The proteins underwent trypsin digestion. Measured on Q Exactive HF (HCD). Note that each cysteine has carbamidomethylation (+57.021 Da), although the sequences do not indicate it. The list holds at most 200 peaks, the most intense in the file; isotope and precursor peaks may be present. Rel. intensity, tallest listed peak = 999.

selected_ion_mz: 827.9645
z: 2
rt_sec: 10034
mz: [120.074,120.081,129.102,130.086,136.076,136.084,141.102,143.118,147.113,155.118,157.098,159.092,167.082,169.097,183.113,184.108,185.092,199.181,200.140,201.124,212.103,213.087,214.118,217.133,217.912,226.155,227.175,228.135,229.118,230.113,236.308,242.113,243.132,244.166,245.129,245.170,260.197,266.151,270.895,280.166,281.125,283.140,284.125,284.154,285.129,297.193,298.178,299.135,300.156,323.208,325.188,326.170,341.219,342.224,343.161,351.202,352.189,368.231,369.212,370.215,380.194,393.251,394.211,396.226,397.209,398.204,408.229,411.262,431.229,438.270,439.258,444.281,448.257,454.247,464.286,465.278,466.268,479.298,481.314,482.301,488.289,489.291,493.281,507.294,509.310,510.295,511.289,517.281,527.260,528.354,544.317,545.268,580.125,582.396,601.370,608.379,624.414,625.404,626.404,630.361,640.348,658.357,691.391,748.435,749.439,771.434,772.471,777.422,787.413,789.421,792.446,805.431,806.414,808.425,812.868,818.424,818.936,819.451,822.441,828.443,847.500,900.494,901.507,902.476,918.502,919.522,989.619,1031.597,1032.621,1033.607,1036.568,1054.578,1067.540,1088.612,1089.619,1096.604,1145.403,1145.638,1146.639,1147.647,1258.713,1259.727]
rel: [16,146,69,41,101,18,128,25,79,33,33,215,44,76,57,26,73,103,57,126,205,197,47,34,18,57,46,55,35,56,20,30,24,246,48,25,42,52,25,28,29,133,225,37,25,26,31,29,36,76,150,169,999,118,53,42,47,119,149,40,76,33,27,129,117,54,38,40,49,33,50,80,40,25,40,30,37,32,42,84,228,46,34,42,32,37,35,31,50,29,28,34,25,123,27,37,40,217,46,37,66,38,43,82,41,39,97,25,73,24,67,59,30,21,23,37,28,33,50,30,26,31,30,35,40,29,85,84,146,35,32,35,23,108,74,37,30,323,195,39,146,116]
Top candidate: APDLLGGPSVFIFPPK
Match probability: 0.99
Modifications: none
Chemical formula: C81H123N17O20
Calculated monoisotopic mass: 1653.9130 Da
Mass error: +0.9 ppm
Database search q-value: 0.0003
Neutral mass: 1653.914 Da
Cleavage: one end was not made by the enzyme
What each peak is:
y3: 341.22
y11: 1145.64
y2: 244.17
y4: 488.29
b3: 284.13
int GGP: 212.10
y11 isotope: 1146.64
int PDL: 326.17
int LGGP: 325.19
a4: 369.21
y12: 1258.71
F immonium: 120.08
a2: 141.10
y3 isotope: 342.22
b4: 397.21
y12 isotope: 1259.73
y10: 1088.61
a5: 482.30
y9: 1031.60
y6: 748.44
y1: 147.11
b2: 169.10
y3-H2O: 323.21
y10 isotope: 1089.62
y1-H2O: 129.10
y15++: 792.45
y2-H2O: 226.16
int LGG: 228.14
int PDLL: 439.26
int PSVF: 431.23
y4 isotope: 489.29
y9-H2O++: 507.29
y6 isotope: 749.44
y1-NH3: 130.09
a4 isotope: 370.22
y11 2nd isotope: 1147.65
int FIF: 408.23
b5: 510.30
p-NH3++: 819.45
int GPS: 242.11
int GGPS: 299.14
int PSVFI: 544.32
y5: 601.37
y2 isotope: 245.17
b3 isotope: 285.13
b9: 808.43